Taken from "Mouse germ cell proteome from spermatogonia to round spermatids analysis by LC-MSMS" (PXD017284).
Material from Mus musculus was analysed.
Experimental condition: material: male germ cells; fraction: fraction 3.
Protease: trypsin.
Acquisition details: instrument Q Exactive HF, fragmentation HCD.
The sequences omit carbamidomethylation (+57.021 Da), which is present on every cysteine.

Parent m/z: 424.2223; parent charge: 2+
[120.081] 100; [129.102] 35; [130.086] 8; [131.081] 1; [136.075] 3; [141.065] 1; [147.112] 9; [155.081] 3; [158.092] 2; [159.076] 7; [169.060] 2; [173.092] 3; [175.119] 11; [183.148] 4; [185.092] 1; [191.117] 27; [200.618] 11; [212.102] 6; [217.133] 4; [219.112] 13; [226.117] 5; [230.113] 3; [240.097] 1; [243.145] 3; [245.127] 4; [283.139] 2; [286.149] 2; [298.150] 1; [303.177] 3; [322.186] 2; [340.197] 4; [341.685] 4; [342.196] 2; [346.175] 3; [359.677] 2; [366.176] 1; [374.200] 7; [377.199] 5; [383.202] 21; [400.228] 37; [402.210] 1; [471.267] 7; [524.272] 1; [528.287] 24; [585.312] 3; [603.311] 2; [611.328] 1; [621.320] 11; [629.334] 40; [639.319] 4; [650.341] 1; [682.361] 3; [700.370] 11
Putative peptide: FATGAPGAR (99%)
Modified residues: none | Formula: C37H58N12O11 | Theoretical neutral mass: 846.4348 Da | Explained intensity: 74% | Backbone bonds with an ion: 7 of 8 | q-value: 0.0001 | Source protein: E3 ubiquitin-protein ligase TM129 (Tmem129, Q8K304) | Location: 155-163 | Species: Mus musculus | Precursor neutral mass: 846.430 Da | Order not fixed by the main ion series: G7-A8
Fragment matches:
  120.081 F immonium
  131.081 int TG-CO
  141.065 int TG-H2O
  155.081 int PG
  158.092 y1-NH3
  159.076 int TG
  173.092 int AT
  175.119 y1
  191.117 a2
  200.618 y4^2
  212.102 int ATG-H2O
  219.112 b2
  226.117 int GAP
  230.113 int ATG
  283.139 int GAPG
  286.149 y3-NH3
  303.177 y3
  341.685 y8-H2O^2
  383.202 y4-NH3
  400.228 y4
  471.267 y5
  528.287 y6
  611.328 y7-H2O
  629.334 y7
  682.361 y8-H2O
  700.370 y8